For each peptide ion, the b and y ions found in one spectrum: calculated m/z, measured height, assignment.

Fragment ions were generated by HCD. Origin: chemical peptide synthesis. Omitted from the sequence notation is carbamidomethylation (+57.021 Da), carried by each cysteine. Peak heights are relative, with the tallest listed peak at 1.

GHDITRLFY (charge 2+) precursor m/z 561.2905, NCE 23
182.081 | 0.100 (y1)
195.088 | 0.880 (b2)
310.115 | 0.320 (b3)
329.150 | 0.120 (y2)
340.677 | 0.030 (b6 2+)
397.219 | 0.150 (b7 2+)
423.199 | 0.140 (b4)
442.234 | 0.020 (y3)
470.754 | 1.000 (b8 2+)
524.246 | 0.040 (b5)
532.780 | 0.190 (y8 2+)
598.335 | 0.060 (y4)
680.347 | 0.040 (b6)
699.382 | 0.230 (y5)
793.432 | 0.120 (b7)
812.466 | 0.240 (y6)
927.493 | 0.810 (y7)
940.500 | 0.070 (b8)

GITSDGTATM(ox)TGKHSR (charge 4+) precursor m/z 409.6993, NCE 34
171.113 | 0.490 (b2)
175.119 | 0.590 (y1)
262.151 | 0.410 (y2)
292.667 | 0.160 (y5 2+)
343.191 | 0.160 (y6 2+)
399.210 | 0.870 (y3)
416.708 | 0.380 (y7 2+)
467.232 | 0.440 (y8 2+)
502.751 | 0.500 (y9 2+)
553.275 | 0.250 (y10 2+)
581.785 | 0.360 (y11 2+)
584.326 | 0.950 (y5)
639.299 | 0.340 (y12 2+)
685.374 | 1.000 (y6)
832.409 | 0.250 (y7)
933.457 | 0.140 (y8)

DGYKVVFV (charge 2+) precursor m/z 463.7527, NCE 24
118.086 | 0.540 (y1)
173.056 | 0.040 (b2)
265.155 | 0.540 (y2)
331.679 | 0.020 (b6 2+)
405.213 | 0.100 (b7 2+)
464.214 | 0.020 (b4)
563.282 | 0.150 (b5)
591.386 | 0.060 (y5)
662.351 | 1.000 (b6)
754.450 | 0.080 (y6)
809.419 | 0.880 (b7)
811.471 | 0.030 (y7)

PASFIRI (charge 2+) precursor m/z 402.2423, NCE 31
169.097 | 0.220 (b2)
256.129 | 0.040 (b3)
288.203 | 0.060 (y2)
336.695 | 0.030 (b6 2+)
401.287 | 0.060 (y3)
403.198 | 0.010 (b4)
548.355 | 0.100 (y4)
635.388 | 0.800 (y5)
706.425 | 1.000 (y6)

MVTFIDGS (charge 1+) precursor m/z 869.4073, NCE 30
163.071 | 0.030 (y2)
231.116 | 0.640 (b2)
278.098 | 0.100 (y3)
332.164 | 1.000 (b3)
391.182 | 0.150 (y4)
479.232 | 0.300 (b4)
538.251 | 0.040 (y5)
592.316 | 0.070 (b5)
639.298 | 0.050 (y6)
707.343 | 0.020 (b6)